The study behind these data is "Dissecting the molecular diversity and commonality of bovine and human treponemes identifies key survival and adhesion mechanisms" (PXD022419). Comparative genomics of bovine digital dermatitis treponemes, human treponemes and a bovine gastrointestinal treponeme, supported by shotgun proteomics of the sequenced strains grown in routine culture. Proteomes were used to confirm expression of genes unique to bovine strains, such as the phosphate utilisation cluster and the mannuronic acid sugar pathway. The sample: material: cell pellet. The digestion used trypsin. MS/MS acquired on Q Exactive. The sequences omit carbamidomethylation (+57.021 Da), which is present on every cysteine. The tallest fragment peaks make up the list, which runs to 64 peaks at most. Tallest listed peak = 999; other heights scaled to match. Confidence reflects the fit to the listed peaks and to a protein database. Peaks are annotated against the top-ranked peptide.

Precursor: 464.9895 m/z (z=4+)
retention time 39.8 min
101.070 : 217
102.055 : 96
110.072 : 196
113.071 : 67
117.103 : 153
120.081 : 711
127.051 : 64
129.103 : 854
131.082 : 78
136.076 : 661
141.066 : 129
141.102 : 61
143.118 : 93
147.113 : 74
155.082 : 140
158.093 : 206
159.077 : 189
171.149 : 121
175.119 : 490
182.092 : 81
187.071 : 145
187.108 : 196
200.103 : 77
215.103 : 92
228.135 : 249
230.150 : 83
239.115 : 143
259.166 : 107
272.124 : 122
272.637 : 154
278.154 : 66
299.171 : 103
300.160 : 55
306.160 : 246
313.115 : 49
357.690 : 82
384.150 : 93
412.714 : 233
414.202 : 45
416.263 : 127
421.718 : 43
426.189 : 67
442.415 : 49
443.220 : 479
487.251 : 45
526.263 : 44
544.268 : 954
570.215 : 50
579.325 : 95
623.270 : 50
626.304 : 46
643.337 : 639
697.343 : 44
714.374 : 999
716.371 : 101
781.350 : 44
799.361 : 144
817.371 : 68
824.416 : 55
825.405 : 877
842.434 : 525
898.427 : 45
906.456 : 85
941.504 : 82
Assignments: y1 = 175.119, y2 = 306.160, y3 = 443.220, y4^3 = 182.092, y5 = 643.337, y6 = 714.374, y6^2 = 357.690, y7 = 842.434, y7^2 = 421.718, y8 = 941.504, b2 = 230.150, b5 = 487.251, b6 = 544.268, b6^2 = 272.637, b9 = 817.371, y1-17 = 158.093, y3-17 = 426.189, y5-17 = 626.304, y6-17 = 697.343, y7-18 = 824.416, y7-17 = 825.405, y7-18^2 = 412.714, b6-18 = 526.263, b9-18 = 799.361, b10-18 = 898.427, int. GT-28 = 131.082, int. GT-18 = 141.066, int. GT = 159.077, int. GE = 187.071, int. DV-28 = 187.108, int. QA = 200.103, int. DV = 215.103, int. VQ = 228.135, int. TH = 239.115, int. GDV = 272.124, int. VQA = 299.171, immonium Q = 101.070, immonium E = 102.055, immonium H = 110.072
Match: TKGEAGTGDVVQAVTHMR [99%]
Mods: none; Molecular formula: C76H129N25O27S; Explained intensity: 69%; Cleavages seen: 12 of 17; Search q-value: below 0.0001; Protein match: Pyridoxal 5'-phosphate synthase subunit PdxS (pdxS, A0A0B7GZH6); Residues: 142-159; Measured neutral mass: 1855.929 Da; Stretches of unproven order: T1-K2, G3-A5, T7-D9